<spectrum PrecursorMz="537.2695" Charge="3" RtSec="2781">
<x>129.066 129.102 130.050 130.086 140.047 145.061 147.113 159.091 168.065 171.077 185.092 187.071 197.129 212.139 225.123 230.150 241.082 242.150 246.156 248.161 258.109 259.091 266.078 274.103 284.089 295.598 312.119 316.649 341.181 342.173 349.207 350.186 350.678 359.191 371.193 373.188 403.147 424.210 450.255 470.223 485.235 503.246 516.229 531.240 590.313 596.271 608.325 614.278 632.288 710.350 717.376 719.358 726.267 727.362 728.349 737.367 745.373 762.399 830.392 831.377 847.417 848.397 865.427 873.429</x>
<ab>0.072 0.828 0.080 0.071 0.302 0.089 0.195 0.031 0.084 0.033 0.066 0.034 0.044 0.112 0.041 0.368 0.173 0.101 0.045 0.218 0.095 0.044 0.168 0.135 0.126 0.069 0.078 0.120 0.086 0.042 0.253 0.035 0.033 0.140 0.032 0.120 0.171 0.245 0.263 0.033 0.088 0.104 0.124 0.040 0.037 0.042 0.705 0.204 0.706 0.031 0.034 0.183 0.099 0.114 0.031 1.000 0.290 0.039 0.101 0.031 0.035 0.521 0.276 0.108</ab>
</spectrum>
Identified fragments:
737.367	y7+
129.102	y1-H2O+
632.288	b6+
608.325	y6+
848.397	y8-NH3+
230.150	b2+
745.373	b7+
865.427	y8+
450.255	y4+
349.207	y3+
424.210	y8-H2O++
248.161	y2+
614.278	b6-H2O+
147.113	y1+
719.358	y7-H2O+
241.082	int. EE-H2O
403.147	int. SGEE
274.103	int. SGE
316.649	b6++
373.188	b7++
727.362	b7-H2O+
212.139	b2-H2O+
873.429	b8+
503.246	b5+
242.150	int. LQ
258.109	int. QE
145.061	int. SG
485.235	b5-H2O+
130.086	y1-NH3+
259.091	int. EE
590.313	y6-H2O+
847.417	y8-H2O+
717.376	a7+
187.071	int. GE
371.193	int. ELQ
728.349	b7-NH3+
Ranked matches:
1. TKSGEELQEASTTTK, probability 99%
PTMs: none
Theoretical neutral mass: 1608.7843 Da
Explained intensity: 79%
Bonds covered: 10 of 14
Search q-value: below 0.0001
Protein's organism: Nematostella vectensis

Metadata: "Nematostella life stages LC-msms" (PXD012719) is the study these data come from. The sample comes from Nematostella vectensis. The protein sample was treated with trypsin for digestion. The instrument in this experiment was Q Exactive; ions were fragmented by HCD.